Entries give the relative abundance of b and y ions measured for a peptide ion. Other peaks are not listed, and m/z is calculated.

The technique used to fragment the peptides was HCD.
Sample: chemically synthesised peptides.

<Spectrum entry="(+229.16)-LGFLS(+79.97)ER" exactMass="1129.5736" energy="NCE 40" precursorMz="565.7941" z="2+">
<mz_values>175.119 304.162 343.254 400.276 547.344 660.428</mz_values>
<intensity_values>100 16 39 34 54 11</intensity_values>
<ann>"y1" "y2" "b1" "b2" "b3" "b4"</ann>
</Spectrum>

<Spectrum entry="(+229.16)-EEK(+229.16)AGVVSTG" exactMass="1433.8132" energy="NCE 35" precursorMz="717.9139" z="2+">
<mz_values>177.087 264.119 359.213 487.290 488.255 536.824 586.358 629.874 680.398 845.513 947.572 973.572 1072.640 1076.615 1171.709</mz_values>
<intensity_values>6 3 9 41 8 100 85 51 16 2 4 5 8 4 3</intensity_values>
<ann>"y2" "y3" "b1" "b5 2+" "b2" "b6 2+" "b7 2+" "b8 2+" "b9 2+" "b3" "y8" "b5" "b6" "y9" "b7"</ann>
</Spectrum>

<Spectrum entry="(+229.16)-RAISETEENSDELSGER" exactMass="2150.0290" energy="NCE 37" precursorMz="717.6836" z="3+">
<mz_values>175.119 193.639 229.158 285.700 304.162 329.216 361.183 386.271 393.737 444.261 448.215 457.308 508.782 561.299 570.393 573.304 630.325 657.424 673.841 690.342 731.355 786.467 795.876 805.369 887.515 892.401 1006.444 1016.557 1135.486 1145.600 1259.643 1264.529 1365.576 1461.702 1494.619 1581.651 1590.745</mz_values>
<intensity_values>55 8 6 5 6 15 20 6 58 34 60 4 100 60 5 82 59 4 15 88 87 19 41 54 9 63 56 21 32 17 5 15 9 4 3 3 3</intensity_values>
<ann>"y1" "b1 2+" "b2 2+" "b3 2+" "y2" "b4 2+" "y3" "b1" "b5 2+" "b6 2+" "y4" "b2" "b7 2+" "y5" "b3" "b8 2+" "b9 2+" "b4" "b10 2+" "y6" "b11 2+" "b5" "b12 2+" "y7" "b6" "y8" "y9" "b7" "y10" "b8" "b9" "y11" "y12" "b11" "y13" "y14" "b12"</ann>
</Spectrum>

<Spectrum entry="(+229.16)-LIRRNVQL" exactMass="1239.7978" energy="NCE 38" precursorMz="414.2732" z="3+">
<mz_values>132.102 306.723 343.254 384.774 393.241 441.795 449.783 491.330 555.359 629.373</mz_values>
<intensity_values>52 14 48 21 7 17 14 100 3 3</intensity_values>
<ann>"y1" "b3 2+" "b1" "b4 2+" "y6 2+" "b5 2+" "y7 2+" "b6 2+" "b7 2+" "y5"</ann>
</Spectrum>

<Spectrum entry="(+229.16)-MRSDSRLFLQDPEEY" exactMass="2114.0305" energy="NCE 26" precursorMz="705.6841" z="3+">
<mz_values>182.081 311.124 360.189 481.756 537.219 611.832 652.246 668.374 719.371 732.403 789.917 838.443 902.964 967.486 1396.674</mz_values>
<intensity_values>16 3 16 2 26 2 1 4 5 8 100 2 20 18 2</intensity_values>
<ann>"y1" "y2" "b4 2+" "b6 2+" "y4" "b8 2+" "y5" "b9 2+" "b4" "b10 2+" "b11 2+" "b12 2+" "b13 2+" "b14 2+" "y11"</ann>
</Spectrum>

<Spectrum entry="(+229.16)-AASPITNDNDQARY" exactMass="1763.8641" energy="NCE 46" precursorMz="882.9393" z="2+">
<mz_values>182.081 301.207 338.182 372.244 409.219 459.276 537.278 556.329 652.305 669.413 766.348 770.461 881.375 884.504 995.418 999.531 1096.465 1306.602</mz_values>
<intensity_values>1 100 9 71 9 64 44 4 3 13 16 3 2 1 2 1 1 1</intensity_values>
<ann>"y1" "b1" "y2" "b2" "y3" "b3" "y4" "b4" "y5" "b5" "y6" "b6" "y7" "b7" "y8" "b8" "y9" "y11"</ann>
</Spectrum>

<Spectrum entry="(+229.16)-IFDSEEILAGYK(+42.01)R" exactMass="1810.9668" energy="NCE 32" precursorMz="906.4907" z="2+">
<mz_values>175.119 343.254 345.224 490.323 565.309 605.350 636.346 692.382 749.430 821.424 862.515 950.467 991.557 1063.551 1120.600 1176.635 1207.632 1247.672 1304.694 1322.659 1469.727</mz_values>
<intensity_values>32 74 10 21 12 100 23 6 13 13 22 40 16 26 6 22 77 16 12 15 30</intensity_values>
<ann>"y1" "b1" "y2" "b2" "y4" "b3" "y5" "b4" "y6" "b5" "y7" "b6" "y8" "b7" "y9" "b8" "y10" "b9" "b10" "y11" "y12"</ann>
</Spectrum>

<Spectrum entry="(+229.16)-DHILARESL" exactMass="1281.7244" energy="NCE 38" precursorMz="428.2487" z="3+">
<mz_values>110.071 132.102 219.134 241.632 298.174 345.197 482.256 504.278 575.315 576.322 595.340 688.399 801.483</mz_values>
<intensity_values>26 6 3 17 4 73 100 4 54 17 6 63 7</intensity_values>
<ann>"imm H" "y1" "y2" "b2 2+" "b3 2+" "b1" "b2" "y4" "y5" "b8 2+" "b3" "y6" "y7"</ann>
</Spectrum>

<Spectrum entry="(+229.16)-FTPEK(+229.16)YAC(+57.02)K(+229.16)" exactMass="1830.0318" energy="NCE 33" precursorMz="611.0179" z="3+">
<mz_values>376.276 377.239 478.286 531.323 536.306 564.336 607.344 612.855 628.857 648.374 677.384 704.382 727.908 770.407</mz_values>
<intensity_values>20 58 49 34 24 60 28 28 4 23 100 13 53 16</intensity_values>
<ann>"y1" "b1" "b2" "b5 2+" "y2" "y5 2+" "y3" "b6 2+" "y6 2+" "b7 2+" "y7 2+" "b4" "y8 2+" "y4"</ann>
</Spectrum>

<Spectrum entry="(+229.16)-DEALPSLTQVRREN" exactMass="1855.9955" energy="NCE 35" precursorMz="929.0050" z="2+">
<mz_values>133.061 345.197 418.204 474.240 545.277 574.306 600.328 656.870 658.361 673.374 692.389 720.406 755.414 756.910 798.457 842.446 862.978 902.480 955.530 1184.636 1199.649 1383.770</mz_values>
<intensity_values>2 98 10 73 100 5 10 5 88 2 15 12 5 71 27 17 39 5 7 5 20 5</intensity_values>
<ann>"y1" "b1" "y3" "b2" "b3" "y4" "y10 2+" "y11 2+" "b4" "y5" "y12 2+" "b11 2+" "b5" "y13 2+" "b12 2+" "b6" "b13 2+" "y7" "b7" "b9" "y10" "y12"</ann>
</Spectrum>

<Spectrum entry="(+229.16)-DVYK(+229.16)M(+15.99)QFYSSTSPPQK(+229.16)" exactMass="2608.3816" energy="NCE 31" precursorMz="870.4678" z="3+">
<mz_values>301.197 345.197 349.724 376.276 393.240 444.266 482.797 504.334 556.315 601.387 607.329 620.344 693.878 698.440 775.410 785.472 818.926 862.442 886.520 912.966 956.482 964.587 973.552 1002.037 1060.584 1083.569 1117.564 1133.103 1223.647 1239.681 1370.715</mz_values>
<intensity_values>8 13 50 19 4 6 6 9 3 32 3 10 19 100 18 27 12 15 14 16 32 2 15 2 20 3 2 3 13 2 3</intensity_values>
<ann>"y3 2+" "b1" "y4 2+" "y1" "y5 2+" "b2" "b4 2+" "y2" "b5 2+" "y3" "b3" "b6 2+" "b7 2+" "y4" "b8 2+" "y5" "b9 2+" "b10 2+" "y6" "b11 2+" "b12 2+" "b4" "y7" "y13 2+" "y8" "y14 2+" "b15 2+" "y15 2+" "y9" "b6" "y10"</ann>
</Spectrum>

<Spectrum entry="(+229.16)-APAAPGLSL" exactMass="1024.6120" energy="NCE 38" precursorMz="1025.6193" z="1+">
<mz_values>219.134 301.207 332.218 389.239 398.260 469.297 486.292 540.334 557.329 637.387 694.409 725.419 807.493 894.525</mz_values>
<intensity_values>9 100 3 1 21 97 42 68 5 2 10 4 4 2</intensity_values>
<ann>"y2" "b1" "y3" "y4" "b2" "b3" "y5" "b4" "y6" "b5" "b6" "y8" "b7" "b8"</ann>
</Spectrum>

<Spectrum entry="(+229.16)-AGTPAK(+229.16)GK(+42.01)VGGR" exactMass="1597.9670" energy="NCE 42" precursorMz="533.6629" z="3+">
<mz_values>175.119 232.140 289.162 301.207 358.229 388.230 459.276 492.816 521.326 558.336 570.856 606.379 615.357 621.380 627.366 649.891 655.913 684.424 712.935 972.615 1140.705</mz_values>
<intensity_values>100 9 21 37 30 17 71 45 31 14 92 94 40 12 16 44 25 22 49 8 20</intensity_values>
<ann>"y1" "y2" "y3" "b1" "b2" "y4" "b3" "b6 2+" "b7 2+" "y5" "y9 2+" "b8 2+" "y6" "y10 2+" "b5" "y11 2+" "b9 2+" "b10 2+" "b11 2+" "y7" "y9"</ann>
</Spectrum>

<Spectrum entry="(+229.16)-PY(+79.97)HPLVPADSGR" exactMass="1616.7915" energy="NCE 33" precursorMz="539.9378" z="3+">
<mz_values>175.119 301.648 319.172 351.182 354.159 402.686 434.199 456.251 459.228 505.237 508.762 570.253 602.289 650.320 701.358 707.312 814.442 911.495 917.448 1016.517</mz_values>
<intensity_values>4 16 18 3 25 13 4 5 49 6 27 3 100 2 24 42 4 6 3 5</intensity_values>
<ann>"y1" "y6 2+" "y3" "y7 2+" "b3 2+" "b4 2+" "y4" "y9 2+" "b5 2+" "y5" "b6 2+" "b2" "y6" "b9 2+" "y7" "b3" "y8" "y9" "b5" "b6"</ann>
</Spectrum>